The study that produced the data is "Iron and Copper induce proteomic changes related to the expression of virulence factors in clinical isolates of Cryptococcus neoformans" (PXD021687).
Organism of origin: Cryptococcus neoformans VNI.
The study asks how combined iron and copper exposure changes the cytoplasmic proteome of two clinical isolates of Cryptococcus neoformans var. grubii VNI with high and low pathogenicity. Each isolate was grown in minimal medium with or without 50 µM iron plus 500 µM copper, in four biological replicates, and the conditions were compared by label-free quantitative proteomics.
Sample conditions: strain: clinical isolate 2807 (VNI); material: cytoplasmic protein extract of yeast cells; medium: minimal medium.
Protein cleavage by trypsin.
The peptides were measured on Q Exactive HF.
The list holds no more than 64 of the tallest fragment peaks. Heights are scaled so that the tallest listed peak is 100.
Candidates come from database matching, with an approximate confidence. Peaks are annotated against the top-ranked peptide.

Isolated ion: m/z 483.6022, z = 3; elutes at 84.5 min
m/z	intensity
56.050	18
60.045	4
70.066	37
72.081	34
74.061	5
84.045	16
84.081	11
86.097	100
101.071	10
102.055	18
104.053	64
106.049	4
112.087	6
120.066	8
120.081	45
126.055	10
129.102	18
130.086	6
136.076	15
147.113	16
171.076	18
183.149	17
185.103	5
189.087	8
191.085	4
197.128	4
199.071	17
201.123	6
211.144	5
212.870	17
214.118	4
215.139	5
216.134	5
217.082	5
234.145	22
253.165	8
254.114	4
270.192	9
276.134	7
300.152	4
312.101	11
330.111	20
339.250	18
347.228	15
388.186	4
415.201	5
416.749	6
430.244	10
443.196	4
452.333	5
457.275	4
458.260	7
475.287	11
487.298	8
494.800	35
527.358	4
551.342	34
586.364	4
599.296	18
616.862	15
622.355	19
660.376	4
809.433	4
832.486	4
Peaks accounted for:
147.113  y1
74.061  y1++
234.145  y2
347.228  y3
475.287  y4
622.355  y5
832.486  y7
416.749  y7++
494.800  y8++
551.342  y9++
616.862  y10++
660.376  y11++
217.082  b2
129.102  y1-H2O
130.086  y1-NH3
216.134  y2-H2O
457.275  y4-H2O
458.260  y4-NH3
199.071  b2-H2O
330.111  b3-H2O
443.196  b4-H2O
599.296  b5-H2O
300.152  b5-H2O++
809.433  b7-H2O
102.055  a1
189.087  a2
183.149  PI-CO internal
201.123  LS internal
211.144  PI internal
270.192  LR internal
276.134  FQ internal
60.045  immonium S
70.066  immonium P
84.045  immonium E-H2O
84.081  immonium K-NH3
86.097  immonium L/I
101.071  immonium Q
104.053  immonium M
112.087  immonium R-NH3
120.081  immonium F
Sequences that fit: {"ESMLRPIFQLSK": "99%"}
Modified residues: none | Chemical formula: C65H109N17O18S | Bonds covered: 10 of 11 | Source protein: Glycosyl transferase CAP10 domain-containing protein (CNAG_06813, J9VMI9) | Taxon: Cryptococcus neoformans | Precursor neutral mass: 1447.785 Da